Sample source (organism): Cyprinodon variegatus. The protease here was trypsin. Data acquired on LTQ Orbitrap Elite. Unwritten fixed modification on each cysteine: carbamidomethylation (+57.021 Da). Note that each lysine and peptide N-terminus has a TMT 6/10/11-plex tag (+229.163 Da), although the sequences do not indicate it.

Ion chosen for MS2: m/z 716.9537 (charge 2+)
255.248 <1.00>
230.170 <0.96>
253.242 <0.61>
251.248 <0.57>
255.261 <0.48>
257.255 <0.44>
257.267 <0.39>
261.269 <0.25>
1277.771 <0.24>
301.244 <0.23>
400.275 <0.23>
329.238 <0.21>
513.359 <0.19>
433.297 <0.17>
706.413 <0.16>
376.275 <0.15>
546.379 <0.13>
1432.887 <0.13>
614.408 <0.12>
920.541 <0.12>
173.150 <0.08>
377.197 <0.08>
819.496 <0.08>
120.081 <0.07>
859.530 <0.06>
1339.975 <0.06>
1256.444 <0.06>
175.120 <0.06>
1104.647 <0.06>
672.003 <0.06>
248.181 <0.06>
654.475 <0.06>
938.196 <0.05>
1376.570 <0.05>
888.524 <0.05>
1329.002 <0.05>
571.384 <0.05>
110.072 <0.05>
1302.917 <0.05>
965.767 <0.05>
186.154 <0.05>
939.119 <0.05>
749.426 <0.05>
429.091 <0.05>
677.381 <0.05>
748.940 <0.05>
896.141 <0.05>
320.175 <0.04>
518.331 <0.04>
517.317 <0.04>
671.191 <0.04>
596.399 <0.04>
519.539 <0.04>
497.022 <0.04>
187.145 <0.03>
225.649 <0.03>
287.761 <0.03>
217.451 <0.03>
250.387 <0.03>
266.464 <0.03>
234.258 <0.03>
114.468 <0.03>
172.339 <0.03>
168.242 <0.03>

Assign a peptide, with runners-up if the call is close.
1. VALTLCLGK (prob. 0.99)

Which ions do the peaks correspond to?
tag ion 230.170; a1 301.244; b1 329.238; y1 376.275; b2 400.275; y2 433.297; b3 513.359; y7++ 517.317; y3 546.379; b4-H2O 596.399; b4 614.408; y4 706.413; y5 819.496; y6 920.541; parent 1432.887

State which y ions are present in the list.
y1, y2, y3, y4, y5, y6 and y7.

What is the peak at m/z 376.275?
m/z 376.275 is labelled y1, which refers to the last residue (K), charge 1+.

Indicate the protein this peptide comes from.
ATP-binding cassette sub-family E member 1 (A0A3Q2D450), residues 470 to 478; the same sequence is also encoded elsewhere (other genes: 1).